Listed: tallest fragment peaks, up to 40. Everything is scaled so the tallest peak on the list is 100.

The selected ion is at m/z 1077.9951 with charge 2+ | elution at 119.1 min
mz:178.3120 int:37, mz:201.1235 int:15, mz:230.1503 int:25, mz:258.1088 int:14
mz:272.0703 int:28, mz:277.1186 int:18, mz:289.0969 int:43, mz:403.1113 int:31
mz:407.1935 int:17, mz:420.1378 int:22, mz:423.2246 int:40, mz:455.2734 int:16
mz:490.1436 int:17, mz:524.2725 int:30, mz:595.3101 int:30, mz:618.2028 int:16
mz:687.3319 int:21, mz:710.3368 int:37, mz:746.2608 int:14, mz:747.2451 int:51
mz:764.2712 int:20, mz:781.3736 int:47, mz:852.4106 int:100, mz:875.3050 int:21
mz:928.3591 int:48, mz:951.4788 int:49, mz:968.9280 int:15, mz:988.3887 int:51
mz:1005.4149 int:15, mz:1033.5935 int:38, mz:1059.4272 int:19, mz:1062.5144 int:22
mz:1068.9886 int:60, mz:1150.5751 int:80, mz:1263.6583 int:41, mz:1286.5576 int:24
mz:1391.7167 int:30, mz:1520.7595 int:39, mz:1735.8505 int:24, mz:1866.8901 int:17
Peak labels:
  423.2246 y3 +KEF
  524.2725 y4 +T
  595.3101 y5 +A
  710.3368 y6 +N(+0.98)
  781.3736 y7 +A
  852.4106 y8 +A
  951.4788 y9 +V
  1150.5751 y11 +AQ
  1263.6583 y12 +L
  1391.7167 y13 +Q
  1520.7595 y14 +E
  1735.8505 y16 +SQ
  1866.8901 y17 +M
  289.0969 b2 +QC(+57.02)
  420.1378 b3 +M
  764.2712 b6 +SQE
  1005.4149 b8 +QL
  277.1186 y2-H2O
  1062.5144 y10-NH3
  272.0703 b2-NH3
  403.1113 b3-NH3
  490.1436 b4-NH3
  618.2028 b5-NH3
  746.2608 b6-H2O
  747.2451 b6-NH3
  875.3050 b7-NH3
  988.3887 b8-NH3
  1059.4272 b9-NH3
  1286.5576 b11-NH3
  1068.9886 prec-H2O++
  230.1503 internal TK
  258.1088 internal QE
Best candidate: QC(+57.02)MSQEQLAQVAAN(+0.98)ATKEF (firm, 99%)
Calculated mass: 2153.9722 Da | Error: +1.6 ppm | Share of listed intensity explained: 84% | Cleavages seen: 13 of 18 | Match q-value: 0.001 | Protein: N-acetylmuramoyl-L-alanine amidase (PGLYRP2, Q96PD5) | Order taken from the database: Q1-C2, S4-Q5, A9-Q10, K17-F19

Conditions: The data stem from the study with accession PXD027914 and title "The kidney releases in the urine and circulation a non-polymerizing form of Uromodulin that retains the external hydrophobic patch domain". Organism of origin: Homo sapiens. The sample: method: Orbitrap Fusion Lumos, chymotrypsin digest, EThcD. Digested with chymotrypsin. Precursors were fragmented using HCD.